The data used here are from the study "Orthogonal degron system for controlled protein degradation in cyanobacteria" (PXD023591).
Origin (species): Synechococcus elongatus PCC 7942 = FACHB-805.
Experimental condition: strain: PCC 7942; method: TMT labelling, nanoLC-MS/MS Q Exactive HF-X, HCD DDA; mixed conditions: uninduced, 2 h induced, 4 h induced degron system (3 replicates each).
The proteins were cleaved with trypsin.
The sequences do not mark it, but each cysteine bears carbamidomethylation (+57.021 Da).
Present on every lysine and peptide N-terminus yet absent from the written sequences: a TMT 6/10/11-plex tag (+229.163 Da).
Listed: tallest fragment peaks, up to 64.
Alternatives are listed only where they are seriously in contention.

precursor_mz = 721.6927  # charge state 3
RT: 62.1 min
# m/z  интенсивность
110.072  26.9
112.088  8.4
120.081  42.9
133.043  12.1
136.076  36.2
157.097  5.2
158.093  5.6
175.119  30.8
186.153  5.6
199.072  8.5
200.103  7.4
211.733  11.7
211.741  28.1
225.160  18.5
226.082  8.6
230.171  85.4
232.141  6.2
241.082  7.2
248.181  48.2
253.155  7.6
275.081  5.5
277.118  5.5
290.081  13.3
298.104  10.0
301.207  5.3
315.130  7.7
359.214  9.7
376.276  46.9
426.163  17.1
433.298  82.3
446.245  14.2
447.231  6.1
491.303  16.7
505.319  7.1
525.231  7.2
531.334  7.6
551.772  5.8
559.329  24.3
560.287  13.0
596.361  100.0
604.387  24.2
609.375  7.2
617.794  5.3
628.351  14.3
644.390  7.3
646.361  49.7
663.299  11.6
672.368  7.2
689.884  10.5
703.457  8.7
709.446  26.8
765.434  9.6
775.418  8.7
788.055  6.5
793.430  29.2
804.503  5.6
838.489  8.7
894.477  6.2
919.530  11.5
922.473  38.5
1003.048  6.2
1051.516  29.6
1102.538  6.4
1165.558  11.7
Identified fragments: imm. F at 120.081, imm. C(cam) at 133.043, imm. Y at 136.076, cleaved tag at 230.171, internal-NC at 275.081, internal-FE at 277.118, internal-CE at 290.081, b1 at 359.214, y1 at 376.276, y2 at 433.298, b2 at 446.245, a3 at 531.334, b3 at 559.329, y3 at 596.361, b4-H2O at 628.351, b4 at 646.361, y4 at 709.446, a5 at 765.434, b5-H2O at 775.418, b5 at 793.430, y5 at 838.489, a6 at 894.477, b6 at 922.473, b7 at 1051.516, b8 at 1165.558
Candidate peptides:
1. ESLSFEENCEIYGK - almost certain, 99%
PTMs: only the fixed ones
Calculated monoisotopic mass: 2162.0607 Da
Cleavages seen: 13 of 13
From protein: 6-carboxy-5,6,7,8-tetrahydropterin synthase (SEF0045, Q8KPQ0)
Measured neutral mass: 2162.056 Da
Order not shown by the fragments: none